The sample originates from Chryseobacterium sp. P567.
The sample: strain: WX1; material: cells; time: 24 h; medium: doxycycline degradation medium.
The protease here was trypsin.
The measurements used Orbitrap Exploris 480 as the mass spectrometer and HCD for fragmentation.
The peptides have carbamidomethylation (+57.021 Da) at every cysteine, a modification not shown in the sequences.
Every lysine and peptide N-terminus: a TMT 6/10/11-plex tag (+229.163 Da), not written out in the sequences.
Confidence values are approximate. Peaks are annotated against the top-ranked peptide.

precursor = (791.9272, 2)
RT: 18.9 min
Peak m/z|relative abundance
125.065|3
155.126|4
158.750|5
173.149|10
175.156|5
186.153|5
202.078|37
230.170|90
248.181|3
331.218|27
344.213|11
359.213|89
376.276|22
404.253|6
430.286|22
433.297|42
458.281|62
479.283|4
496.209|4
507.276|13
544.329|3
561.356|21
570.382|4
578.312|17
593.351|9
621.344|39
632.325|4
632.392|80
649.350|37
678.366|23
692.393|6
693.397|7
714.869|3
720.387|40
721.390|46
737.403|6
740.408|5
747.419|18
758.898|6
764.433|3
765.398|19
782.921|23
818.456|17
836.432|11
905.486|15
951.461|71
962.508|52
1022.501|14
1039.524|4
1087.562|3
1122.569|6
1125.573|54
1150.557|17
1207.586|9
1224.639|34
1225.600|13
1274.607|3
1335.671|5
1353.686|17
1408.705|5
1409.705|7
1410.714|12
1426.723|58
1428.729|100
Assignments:
376.276  y1
433.297  y2
561.356  y3
632.392  y4
747.419  y5
818.456  y6
905.486  y7
962.508  y8
1125.573  y9
1224.639  y10
359.213  b1
458.281  b2
621.344  b3
678.366  b4
765.398  b5
836.432  b6
951.461  b7
1022.501  b8
1150.557  b9
1207.586  b10
544.329  y3-NH3
331.218  a1
430.286  a2
593.351  a3
737.403  a5
782.921  precursor-H2O++
230.170  cleaved tag
Best candidate: EVYGSADAQGK
Estimated confidence: very strong, 99%
Could also be: none close
Elemental formula: C63[13C]8H113N15[15N]2O23 | Intensity explained: 63% | Protein match: Catalase-peroxidase (katG, A0A411DK29) | Position in protein: 728-738 | Precursor neutral mass: 1581.840 Da | Cleavage: one end was not made by the enzyme | Order not fixed by the main ion series: none